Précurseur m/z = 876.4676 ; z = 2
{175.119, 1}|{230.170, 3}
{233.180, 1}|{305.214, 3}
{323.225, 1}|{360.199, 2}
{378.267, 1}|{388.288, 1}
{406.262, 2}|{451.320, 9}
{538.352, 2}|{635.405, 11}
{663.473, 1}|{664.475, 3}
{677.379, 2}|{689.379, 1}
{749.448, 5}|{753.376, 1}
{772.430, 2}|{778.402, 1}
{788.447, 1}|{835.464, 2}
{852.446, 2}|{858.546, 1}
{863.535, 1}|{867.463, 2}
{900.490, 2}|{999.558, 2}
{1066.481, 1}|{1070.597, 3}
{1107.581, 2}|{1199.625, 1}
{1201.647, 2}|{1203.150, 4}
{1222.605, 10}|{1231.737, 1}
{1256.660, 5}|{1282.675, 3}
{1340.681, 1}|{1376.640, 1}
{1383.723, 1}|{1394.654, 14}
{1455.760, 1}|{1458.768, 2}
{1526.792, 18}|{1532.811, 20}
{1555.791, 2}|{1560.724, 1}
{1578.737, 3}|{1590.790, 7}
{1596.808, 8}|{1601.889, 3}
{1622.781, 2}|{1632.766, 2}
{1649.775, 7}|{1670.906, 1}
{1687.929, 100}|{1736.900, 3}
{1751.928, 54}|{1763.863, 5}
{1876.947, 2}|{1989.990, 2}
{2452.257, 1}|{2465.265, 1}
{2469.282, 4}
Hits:
1. (+304.21)-TM(+15.99)EAVQGLLEQGR (confidence 90%)
PTMs: a TMTpro tag on the N-terminus and oxidation on M2
Calculated mass: 1750.9208 Da
Precursor mass error: -0.1 ppm
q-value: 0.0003
Source protein: Fatty acid synthase (Fasn, P12785)
Organism: Rattus norvegicus
Precursor neutral mass: 1750.921 Da
Residues the ladder does not order: M2-E3, G7-E10, Q11-G12
Peak labels: y1 (175.119), intact tag (305.214), y3 (360.199), a1 (378.267), b1 (406.262), b4-CH4SO (689.379), b4 (753.376), y7 (772.430), b5-CH4SO (788.447), b5 (852.446), prec-H2O++ (867.463), y8 (900.490), y9 (999.558), y10 (1070.597), y12-CH4SO (1282.675), prec (1751.928)

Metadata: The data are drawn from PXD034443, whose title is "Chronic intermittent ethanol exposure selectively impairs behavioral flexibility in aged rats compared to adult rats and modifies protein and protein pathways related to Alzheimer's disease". The sample derives from Rattus norvegicus. The sample: material: hippocampus; time: young adult (8 weeks old at start); tmt mix: ethanol gavage and water gavage rats; fraction: 20. The sample was digested using trypsin. Instrument = Q Exactive HF.